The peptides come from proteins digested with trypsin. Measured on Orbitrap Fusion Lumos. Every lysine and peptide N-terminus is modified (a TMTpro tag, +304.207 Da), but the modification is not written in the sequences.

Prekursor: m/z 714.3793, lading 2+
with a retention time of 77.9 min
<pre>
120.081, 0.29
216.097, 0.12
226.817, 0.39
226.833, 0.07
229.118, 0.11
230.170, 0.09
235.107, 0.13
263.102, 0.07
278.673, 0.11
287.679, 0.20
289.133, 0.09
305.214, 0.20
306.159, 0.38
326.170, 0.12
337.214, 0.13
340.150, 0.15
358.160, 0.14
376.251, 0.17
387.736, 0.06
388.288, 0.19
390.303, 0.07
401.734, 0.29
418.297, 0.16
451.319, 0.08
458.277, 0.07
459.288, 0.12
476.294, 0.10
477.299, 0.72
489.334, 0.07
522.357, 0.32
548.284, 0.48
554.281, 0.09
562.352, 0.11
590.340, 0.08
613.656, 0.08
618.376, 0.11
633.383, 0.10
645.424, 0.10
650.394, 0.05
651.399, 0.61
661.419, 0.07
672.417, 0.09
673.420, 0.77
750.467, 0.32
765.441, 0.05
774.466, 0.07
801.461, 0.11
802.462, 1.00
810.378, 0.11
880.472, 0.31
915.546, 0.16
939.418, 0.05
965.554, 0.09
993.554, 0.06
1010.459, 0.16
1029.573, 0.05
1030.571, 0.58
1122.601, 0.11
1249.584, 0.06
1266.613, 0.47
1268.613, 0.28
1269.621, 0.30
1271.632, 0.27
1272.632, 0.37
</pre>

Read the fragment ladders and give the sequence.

The neutral mass of the precursor (m/z 714.3793, 2+) is 1426.744 Da.

y series | from C-terminus | start H2O + H+ (19.018):
y2 306.159: +287.141 = a gap consistent with M + R, or T + W
y4 548.284: +242.125 = a gap consistent with E + L/I
y6 810.378: +262.094 = a gap consistent with D + F, or M + M
y7 939.418: +129.040 = E
y8 1010.459: +71.041 = A
Difference between MH+ and the last y ion: 417.29 = L/I with the terminal +304.21

b series (read from the N-terminus; start 1.007, a proton):
b1 418.297: +417.290 = L/I with the terminal +304.21
b2 489.334: +71.037 = A
b3 618.376: +129.042 = E
b4 765.441: +147.065 = F
b5 880.472: +115.031 = D
b6 993.554: +113.082 = L/I
b7 1122.601: +129.047 = E
From the final b ion to the full peptide (MH+, water subtracted): 287.14 = a gap consistent with M + R, or T + W

Sequence with mass gaps: LAEFDLE<287.141>. I and L are not distinguished.

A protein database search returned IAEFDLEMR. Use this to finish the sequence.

287.141: MR, 287.142 by calculation
Peptide mass: 1426.745 Da (calculated).

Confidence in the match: 0.99
Ion assignments: F immonium = 120.081 | y2-NH3+ = 289.133 | cleaved tag = 305.214 | y2+ = 306.159 | a1+ = 390.303 | b1+ = 418.297 | b2+ = 489.334 | y4+ = 548.284 | b3+ = 618.376 | b4+ = 765.441 | y6+ = 810.378 | b5+ = 880.472 | y7+ = 939.418 | b6+ = 993.554 | y8+ = 1010.459 | b7+ = 1122.601
Apparently also in the isolation window: ATPVELDFSQVEKA/3 at m/z 714.74, with b2+ = 477.299 | y2+ = 522.357 | y3+ = 651.399 | b4+ = 673.420 | y4+ = 750.467 | b5+ = 802.462 | b6+ = 915.546 | y6+ = 965.554 | b7+ = 1030.571